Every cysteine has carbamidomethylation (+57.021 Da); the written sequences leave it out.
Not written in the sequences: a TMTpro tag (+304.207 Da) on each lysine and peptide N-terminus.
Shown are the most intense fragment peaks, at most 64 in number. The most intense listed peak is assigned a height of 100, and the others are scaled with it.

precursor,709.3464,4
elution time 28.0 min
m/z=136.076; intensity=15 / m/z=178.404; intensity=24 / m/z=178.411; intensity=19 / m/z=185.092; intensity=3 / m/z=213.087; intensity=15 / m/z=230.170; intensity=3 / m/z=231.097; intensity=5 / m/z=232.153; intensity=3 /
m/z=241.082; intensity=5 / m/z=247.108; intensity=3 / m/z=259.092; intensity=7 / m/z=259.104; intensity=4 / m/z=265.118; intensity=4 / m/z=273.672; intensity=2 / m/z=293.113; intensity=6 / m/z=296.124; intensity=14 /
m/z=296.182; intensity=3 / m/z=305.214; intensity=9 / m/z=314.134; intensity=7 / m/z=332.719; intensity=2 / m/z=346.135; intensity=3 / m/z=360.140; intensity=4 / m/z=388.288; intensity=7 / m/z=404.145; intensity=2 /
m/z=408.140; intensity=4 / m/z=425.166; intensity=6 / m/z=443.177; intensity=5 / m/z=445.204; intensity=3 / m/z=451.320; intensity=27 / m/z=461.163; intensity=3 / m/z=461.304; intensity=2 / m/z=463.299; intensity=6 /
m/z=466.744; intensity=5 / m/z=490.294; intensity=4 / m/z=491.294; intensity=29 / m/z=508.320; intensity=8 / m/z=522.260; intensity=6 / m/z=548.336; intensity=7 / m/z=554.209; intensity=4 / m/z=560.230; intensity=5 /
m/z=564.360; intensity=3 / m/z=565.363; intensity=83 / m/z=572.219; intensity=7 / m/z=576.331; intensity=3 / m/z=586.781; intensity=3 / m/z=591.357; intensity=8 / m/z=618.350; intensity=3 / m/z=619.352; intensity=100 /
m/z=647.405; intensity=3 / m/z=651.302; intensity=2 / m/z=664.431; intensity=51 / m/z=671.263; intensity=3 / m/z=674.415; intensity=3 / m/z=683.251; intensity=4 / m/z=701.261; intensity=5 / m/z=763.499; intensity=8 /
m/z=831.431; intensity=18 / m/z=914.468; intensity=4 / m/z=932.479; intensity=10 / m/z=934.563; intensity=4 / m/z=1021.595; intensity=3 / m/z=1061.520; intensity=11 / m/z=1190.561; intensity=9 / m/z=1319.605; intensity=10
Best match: WQPDTEEEYEDSSGNVVNK - almost certain, 99%
PTMs: only the fixed ones
Elemental formula: C110[13C]14H186N26[15N]4O45
Monoisotopic mass: 2833.3539 Da
Cleavages seen: 13 of 18
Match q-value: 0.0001
Species: Homo sapiens
Precursor neutral mass: 2833.356 Da
Order not shown by the fragments: P3-D4, Y9-S12, G14-N15
Peak annotations:
- immonium Y, 136.08
- int(PD-CO), 185.09
- int(PD), 213.09
- int(TE), 231.10
- int(EE-H2O), 241.08
- int(EE), 259.09
- int(SGN), 259.10
- int(EY-CO), 265.12
- int(EY), 293.11
- int(PDT-H2O), 296.12
- cleaved tag, 305.21
- int(PDT), 314.13
- y_3^2, 332.72
- int(SSGN), 346.14
- int(TEE), 360.14
- int(YED), 408.14
- int(PDTE), 443.18
- y_1, 451.32
- a_1, 463.30
- b_1, 491.29
- y_2-NH3, 548.34
- y_2, 565.36
- int(PDTEE), 572.22
- a_2, 591.36
- b_2, 619.35
- y_3-NH3, 647.41
- y_3, 664.43
- int(PDTEEE), 701.26
- y_4, 763.50
- b_4, 831.43
- b_5-H2O, 914.47
- b_5, 932.48
- y_6, 934.56
- y_7, 1021.60
- b_6, 1061.52
- b_7, 1190.56
- b_8, 1319.61

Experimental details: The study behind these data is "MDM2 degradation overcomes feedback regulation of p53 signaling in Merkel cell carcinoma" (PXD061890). The sample derives from Homo sapiens. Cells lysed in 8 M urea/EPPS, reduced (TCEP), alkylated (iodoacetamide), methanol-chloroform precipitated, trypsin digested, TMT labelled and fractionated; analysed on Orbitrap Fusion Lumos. Peptides were generated by digestion with trypsin. Spectra were acquired by HCD fragmentation; the instrument was Orbitrap Fusion Lumos.